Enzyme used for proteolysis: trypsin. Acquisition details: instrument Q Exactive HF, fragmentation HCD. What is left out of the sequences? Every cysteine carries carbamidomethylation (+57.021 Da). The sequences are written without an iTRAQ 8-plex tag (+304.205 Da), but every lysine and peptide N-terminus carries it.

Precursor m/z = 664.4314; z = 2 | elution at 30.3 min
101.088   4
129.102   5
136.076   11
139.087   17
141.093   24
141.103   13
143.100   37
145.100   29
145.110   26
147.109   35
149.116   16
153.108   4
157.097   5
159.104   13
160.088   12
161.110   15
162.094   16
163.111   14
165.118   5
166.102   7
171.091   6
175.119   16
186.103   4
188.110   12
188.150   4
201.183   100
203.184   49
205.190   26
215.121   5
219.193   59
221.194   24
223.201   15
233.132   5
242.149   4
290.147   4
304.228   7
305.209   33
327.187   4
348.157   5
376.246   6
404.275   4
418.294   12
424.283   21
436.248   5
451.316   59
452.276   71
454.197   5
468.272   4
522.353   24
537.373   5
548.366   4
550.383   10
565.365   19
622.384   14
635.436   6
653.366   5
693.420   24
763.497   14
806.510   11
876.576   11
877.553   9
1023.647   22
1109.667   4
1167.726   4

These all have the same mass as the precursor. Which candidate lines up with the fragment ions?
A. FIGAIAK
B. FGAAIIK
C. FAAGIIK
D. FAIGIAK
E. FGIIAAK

Best fit: A
Matched b and y fragment ions: 11 for A, 4 for B, 4 for C, 8 for D and 7 for E.

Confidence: 99%
Peak annotations: 451.32 (y1) | 522.35 (y2) | 635.44 (y3) | 763.50 (y5) | 876.58 (y6) | 452.28 (b1) | 565.37 (b2) | 622.38 (b3) | 693.42 (b4) | 806.51 (b5) | 877.55 (b6) | 424.28 (a1) | 537.37 (a2) | 242.15 (internal-IGA) | 305.21 (cleaved tag)